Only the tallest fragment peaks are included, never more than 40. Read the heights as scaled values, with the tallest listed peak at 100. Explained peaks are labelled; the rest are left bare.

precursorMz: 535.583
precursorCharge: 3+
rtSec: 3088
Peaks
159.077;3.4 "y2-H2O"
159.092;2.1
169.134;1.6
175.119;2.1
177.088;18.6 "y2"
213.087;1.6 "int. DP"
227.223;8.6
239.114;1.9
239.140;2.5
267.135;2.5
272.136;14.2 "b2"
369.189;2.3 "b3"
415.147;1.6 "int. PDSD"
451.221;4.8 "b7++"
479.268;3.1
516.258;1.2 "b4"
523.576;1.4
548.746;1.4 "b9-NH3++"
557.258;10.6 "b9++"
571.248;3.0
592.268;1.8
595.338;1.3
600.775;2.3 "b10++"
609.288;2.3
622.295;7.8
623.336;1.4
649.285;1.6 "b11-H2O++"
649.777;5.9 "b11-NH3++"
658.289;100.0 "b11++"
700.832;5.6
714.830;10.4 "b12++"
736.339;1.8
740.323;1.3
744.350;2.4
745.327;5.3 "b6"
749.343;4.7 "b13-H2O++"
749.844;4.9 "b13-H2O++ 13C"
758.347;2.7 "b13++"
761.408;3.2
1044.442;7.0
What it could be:
- RDPFNDRPDSDLSA 99%
Modified residues: none
Elemental formula: C66H101N21O26
Monoisotopic mass: 1603.7227 Da
Share of listed intensity explained: 75%
Bonds covered: 10 of 13
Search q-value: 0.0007
Protein's organism: Danio rerio
Order taken from the database: R1-D2, N5-D6, P8-D9

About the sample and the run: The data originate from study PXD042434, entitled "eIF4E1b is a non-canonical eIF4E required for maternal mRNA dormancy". The sample analysed here came from Danio rerio. Cleavage enzyme: trypsin. Fragmentation was done with HCD.